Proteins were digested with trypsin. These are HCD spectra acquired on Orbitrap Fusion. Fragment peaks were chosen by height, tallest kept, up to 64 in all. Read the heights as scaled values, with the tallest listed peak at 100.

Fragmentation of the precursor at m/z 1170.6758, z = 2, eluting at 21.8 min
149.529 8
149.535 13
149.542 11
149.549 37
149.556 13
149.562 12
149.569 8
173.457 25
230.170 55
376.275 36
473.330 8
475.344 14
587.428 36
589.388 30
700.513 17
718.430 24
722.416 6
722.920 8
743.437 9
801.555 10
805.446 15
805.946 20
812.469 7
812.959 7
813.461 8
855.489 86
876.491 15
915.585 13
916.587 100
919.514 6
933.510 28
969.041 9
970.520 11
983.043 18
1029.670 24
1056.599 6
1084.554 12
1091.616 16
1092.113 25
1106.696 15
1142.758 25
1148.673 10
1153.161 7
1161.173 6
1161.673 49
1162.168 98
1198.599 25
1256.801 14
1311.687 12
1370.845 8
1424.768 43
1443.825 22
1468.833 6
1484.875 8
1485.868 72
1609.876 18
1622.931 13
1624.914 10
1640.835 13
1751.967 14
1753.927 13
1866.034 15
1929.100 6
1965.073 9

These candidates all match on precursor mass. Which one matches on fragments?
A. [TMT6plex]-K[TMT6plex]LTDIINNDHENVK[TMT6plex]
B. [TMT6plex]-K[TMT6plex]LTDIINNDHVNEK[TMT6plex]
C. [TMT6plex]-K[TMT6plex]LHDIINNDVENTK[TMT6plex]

A, i.e. [TMT6plex]-K[TMT6plex]LTDIINNDHENVK[TMT6plex]. The b and y ions that match come to 28 for A, 23 for B and 7 for C.

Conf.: very high, 99%
Peak identities: 376.28 is y(1), 475.34 is y(2), 589.39 is y(3), 718.43 is y(4), 855.49 is y(5), 970.52 is y(6), 1084.55 is y(7), 1198.60 is y(8), 1311.69 is y(9), 1424.77 is y(10), 1640.84 is y(12), 1753.93 is y(13), 587.43 is b(1), 700.51 is b(2), 801.56 is b(3), 916.59 is b(4), 1029.67 is b(5), 1142.76 is b(6), 1256.80 is b(7), 1370.85 is b(8), 1485.87 is b(9), 743.44 is b(9)(2+), 1622.93 is b(10), 1751.97 is b(11), 876.49 is b(11)(2+), 933.51 is b(12)(2+), 1965.07 is b(13), 983.04 is b(13)(2+), 1468.83 is b(9)-17, 1161.67 is precursor-18(2+), 1162.17 is precursor-17(2+), 230.17 is whole tag